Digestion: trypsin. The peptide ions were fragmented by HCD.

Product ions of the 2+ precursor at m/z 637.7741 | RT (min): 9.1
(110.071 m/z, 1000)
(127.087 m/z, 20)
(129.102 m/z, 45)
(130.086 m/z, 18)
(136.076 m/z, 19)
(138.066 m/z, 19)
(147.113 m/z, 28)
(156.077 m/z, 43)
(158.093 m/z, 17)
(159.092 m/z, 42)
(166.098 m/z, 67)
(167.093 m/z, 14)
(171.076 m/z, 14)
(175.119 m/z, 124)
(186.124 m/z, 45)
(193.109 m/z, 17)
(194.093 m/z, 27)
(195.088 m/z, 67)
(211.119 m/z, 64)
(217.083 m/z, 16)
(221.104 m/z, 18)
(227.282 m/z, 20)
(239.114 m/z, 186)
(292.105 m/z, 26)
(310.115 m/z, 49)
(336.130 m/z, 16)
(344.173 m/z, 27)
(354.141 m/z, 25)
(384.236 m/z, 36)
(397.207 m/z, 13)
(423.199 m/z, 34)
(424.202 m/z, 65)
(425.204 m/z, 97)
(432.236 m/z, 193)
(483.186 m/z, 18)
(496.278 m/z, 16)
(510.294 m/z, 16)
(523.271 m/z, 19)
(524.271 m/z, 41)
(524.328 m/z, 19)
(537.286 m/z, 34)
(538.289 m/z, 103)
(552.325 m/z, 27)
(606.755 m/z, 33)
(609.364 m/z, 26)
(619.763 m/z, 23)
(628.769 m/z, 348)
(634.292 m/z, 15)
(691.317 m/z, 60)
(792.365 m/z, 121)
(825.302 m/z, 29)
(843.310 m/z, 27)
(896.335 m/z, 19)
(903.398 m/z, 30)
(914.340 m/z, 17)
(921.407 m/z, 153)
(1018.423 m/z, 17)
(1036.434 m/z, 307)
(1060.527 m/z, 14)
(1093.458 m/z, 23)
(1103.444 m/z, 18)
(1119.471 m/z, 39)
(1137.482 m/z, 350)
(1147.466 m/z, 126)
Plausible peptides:
- HTDETGSDAWR: very high, 99%
Modifications: none
Monoisotopic mass: 1273.5323 Da
Share of listed intensity explained: 71%
Bond coverage: 8 of 10
Neutral mass: 1273.534 Da
Cleavage: one end was not made by the enzyme
Residues the ladder does not order: S7-D8, A9-W10
Peak labels: 110.071 imm. H; 1137.482 y10; 628.769 precursor-H2O 2+; 1036.434 y9; 432.236 y3; 239.114 b2; 921.407 y8; 175.119 y1; 792.365 y7; 211.119 a2; 691.317 y6; 159.092 imm. W; 1119.471 y10-H2O; 903.398 y8-H2O; 825.302 b8-H2O; 344.173 y2-NH3; 843.310 b8; 354.141 b3; 896.335 b9-H2O; 483.186 b4; 221.104 b2-H2O; 1018.423 y9-H2O; 158.093 y1-NH3; 336.130 b3-H2O; 217.083 int(TD); 634.292 y5